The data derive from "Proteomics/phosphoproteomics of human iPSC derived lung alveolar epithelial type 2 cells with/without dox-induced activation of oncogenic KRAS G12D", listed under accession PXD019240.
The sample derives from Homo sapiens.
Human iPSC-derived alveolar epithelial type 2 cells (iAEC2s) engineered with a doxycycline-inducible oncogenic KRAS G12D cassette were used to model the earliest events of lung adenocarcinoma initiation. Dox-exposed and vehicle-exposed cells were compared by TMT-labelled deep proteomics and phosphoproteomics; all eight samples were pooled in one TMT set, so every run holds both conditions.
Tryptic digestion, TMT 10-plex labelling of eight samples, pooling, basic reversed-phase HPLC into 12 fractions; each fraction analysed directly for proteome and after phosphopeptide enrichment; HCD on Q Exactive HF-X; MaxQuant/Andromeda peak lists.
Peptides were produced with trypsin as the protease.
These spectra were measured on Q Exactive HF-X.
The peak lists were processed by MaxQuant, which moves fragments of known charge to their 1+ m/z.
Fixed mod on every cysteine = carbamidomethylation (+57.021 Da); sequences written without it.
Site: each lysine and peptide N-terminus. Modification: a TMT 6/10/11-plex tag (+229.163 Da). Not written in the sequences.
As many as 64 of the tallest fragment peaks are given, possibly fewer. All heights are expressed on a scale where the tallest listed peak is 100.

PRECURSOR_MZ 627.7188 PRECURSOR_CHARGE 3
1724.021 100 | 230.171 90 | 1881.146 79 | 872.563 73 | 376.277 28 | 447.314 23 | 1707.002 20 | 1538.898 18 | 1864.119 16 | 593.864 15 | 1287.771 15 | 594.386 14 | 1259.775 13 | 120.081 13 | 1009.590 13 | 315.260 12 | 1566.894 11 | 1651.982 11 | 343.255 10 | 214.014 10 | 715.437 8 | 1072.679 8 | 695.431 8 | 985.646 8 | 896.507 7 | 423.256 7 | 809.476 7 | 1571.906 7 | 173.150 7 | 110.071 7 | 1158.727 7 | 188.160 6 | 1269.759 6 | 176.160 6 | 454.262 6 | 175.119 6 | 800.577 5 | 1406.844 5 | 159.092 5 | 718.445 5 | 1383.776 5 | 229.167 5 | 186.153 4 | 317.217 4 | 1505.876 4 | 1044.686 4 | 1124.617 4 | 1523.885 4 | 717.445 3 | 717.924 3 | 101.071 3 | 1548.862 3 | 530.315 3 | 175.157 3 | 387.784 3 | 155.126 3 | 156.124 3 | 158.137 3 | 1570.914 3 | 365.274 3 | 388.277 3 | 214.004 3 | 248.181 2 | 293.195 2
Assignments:
376.277: y1
447.314: y2
594.386: y3
695.431: y4
809.476: y5
896.507: y6
1009.590: y7
1124.617: y8
1538.898: y10
343.255: b1
872.563: b4
985.646: b5
1072.679: b6
593.864: b7++
1287.771: b8
717.924: b9++
1505.876: b10
1269.759: b8-H2O
315.260: a1
1044.686: a6
1259.775: a8
1881.146: precursor
530.315: internal GKD
120.081: imm F
230.171: whole tag
Ranking: {"IGKDLSNTFAK": "99%"}
Calculated mass: 1880.1340 Da
Mass error: +0.3 ppm
Explained intensity: 60%
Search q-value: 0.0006
Protein: Syntaxin-5 (STX5, Q13190)
Taxon: Homo sapiens
Precursor neutral mass: 1880.135 Da